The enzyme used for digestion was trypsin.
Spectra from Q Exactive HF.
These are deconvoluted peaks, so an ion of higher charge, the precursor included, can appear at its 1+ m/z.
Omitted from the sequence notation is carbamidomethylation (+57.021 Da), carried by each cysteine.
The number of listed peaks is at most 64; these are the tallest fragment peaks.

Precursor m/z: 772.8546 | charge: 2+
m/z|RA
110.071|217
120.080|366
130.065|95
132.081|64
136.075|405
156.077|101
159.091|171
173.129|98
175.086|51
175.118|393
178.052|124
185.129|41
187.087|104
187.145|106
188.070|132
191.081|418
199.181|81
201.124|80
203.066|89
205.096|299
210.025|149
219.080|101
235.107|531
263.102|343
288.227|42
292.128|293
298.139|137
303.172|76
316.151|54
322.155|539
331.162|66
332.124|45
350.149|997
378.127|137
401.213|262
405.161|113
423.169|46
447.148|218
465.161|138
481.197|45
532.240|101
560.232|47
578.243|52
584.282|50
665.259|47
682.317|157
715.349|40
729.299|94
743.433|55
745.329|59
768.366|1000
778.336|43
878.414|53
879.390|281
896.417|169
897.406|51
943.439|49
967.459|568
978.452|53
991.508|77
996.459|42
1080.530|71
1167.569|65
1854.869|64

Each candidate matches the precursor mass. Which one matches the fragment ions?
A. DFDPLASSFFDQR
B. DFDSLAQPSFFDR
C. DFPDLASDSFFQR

B, that is, DFDSLAQPSFFDR. Matched b and y ions: 7 for A, 12 for B and 4 for C.

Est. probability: 99%
Assignments: y6 at 768.366, y8 at 967.459, a2 at 235.107, y1 at 175.118, imm. F at 120.080, b2 at 263.102, y7-NH3 at 879.390, b4-H2O at 447.148, y7 at 896.417, b4 at 465.161, b3 at 378.127, int. DSL-H2O at 298.139, int. SL-CO at 173.129, int. DS at 203.066, int. SL at 201.124, y9 at 1080.530, y10 at 1167.569, int. DSL at 316.151, y7-H2O at 878.414, b5 at 578.243, y4 at 584.282, b5-H2O at 560.232, int. LA at 185.129, y12++ at 715.349